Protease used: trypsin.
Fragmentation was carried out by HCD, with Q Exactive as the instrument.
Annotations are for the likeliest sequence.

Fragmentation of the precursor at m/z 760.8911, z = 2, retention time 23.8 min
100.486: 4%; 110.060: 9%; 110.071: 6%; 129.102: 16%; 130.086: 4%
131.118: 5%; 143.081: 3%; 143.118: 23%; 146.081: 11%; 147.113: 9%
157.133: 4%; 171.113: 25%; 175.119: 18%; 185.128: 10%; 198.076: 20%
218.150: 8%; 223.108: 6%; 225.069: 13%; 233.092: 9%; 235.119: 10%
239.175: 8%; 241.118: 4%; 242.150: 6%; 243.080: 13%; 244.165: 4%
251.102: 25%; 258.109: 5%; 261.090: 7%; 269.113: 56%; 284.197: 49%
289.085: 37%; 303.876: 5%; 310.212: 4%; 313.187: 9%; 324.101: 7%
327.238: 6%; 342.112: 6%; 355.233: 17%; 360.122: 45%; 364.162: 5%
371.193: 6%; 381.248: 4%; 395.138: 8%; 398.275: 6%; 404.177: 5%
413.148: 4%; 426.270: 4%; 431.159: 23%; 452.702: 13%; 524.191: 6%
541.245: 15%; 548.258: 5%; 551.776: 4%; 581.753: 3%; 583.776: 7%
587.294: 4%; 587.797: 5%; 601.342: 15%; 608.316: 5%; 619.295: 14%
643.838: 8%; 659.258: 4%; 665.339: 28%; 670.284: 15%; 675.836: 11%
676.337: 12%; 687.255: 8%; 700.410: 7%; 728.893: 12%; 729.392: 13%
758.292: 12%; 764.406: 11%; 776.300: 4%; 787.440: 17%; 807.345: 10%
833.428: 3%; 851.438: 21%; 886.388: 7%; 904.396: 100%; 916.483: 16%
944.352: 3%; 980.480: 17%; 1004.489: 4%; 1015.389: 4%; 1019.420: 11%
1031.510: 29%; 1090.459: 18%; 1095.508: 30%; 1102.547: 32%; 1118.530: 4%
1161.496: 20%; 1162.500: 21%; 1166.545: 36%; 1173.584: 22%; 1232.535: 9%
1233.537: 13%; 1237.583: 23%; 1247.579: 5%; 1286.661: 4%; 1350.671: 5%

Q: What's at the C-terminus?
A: Arginine (R).

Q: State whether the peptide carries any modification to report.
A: Yes, oxidation on M12.

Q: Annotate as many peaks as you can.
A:
y1 +R	175.119
y5	608.316
y6 +G	665.339
y7 +V	764.406
y8 +S	851.438
y9 +E	980.480
y10 +D	1095.508
y10(2+)	548.258
y11 +A	1166.545
y11(2+)	583.776
y12 +A	1237.583
y12(2+)	619.295
y13 +L	1350.671
y13(2+)	675.836
b2 +GI	171.113
b3 +L	284.197
b4 +A	355.233
b5 +A	426.270
y6-64	601.342
y7-64	700.410
y8-64	787.440
y8-18	833.428
y9-64	916.483
y10-64	1031.510
y11-64	1102.547
y11-64(2+)	551.776
y12-64	1173.584
y12-64(2+)	587.294
y13-64	1286.661
y13-64(2+)	643.838
a2	143.118
a4	327.238
a5	398.275
p-64(2+)	728.893
int AAD	258.109
int LAAD	371.193
y12-64(2+) 13C	587.797
y13(2+) 13C	676.337
p-64(2+) 13C	729.392

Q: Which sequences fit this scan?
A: GILAADESVGSM[Oxidation]AKR
Probability correct: 99%
Alternative assignments: nothing close

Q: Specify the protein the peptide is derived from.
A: Fructose-bisphosphate aldolase C (ALDOC, P09972), residues 29 to 43.

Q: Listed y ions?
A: y1, y5, y6, y7, y8, y9, y10, y11, y12 and y13.

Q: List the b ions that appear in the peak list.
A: b2, b3, b4 and b5.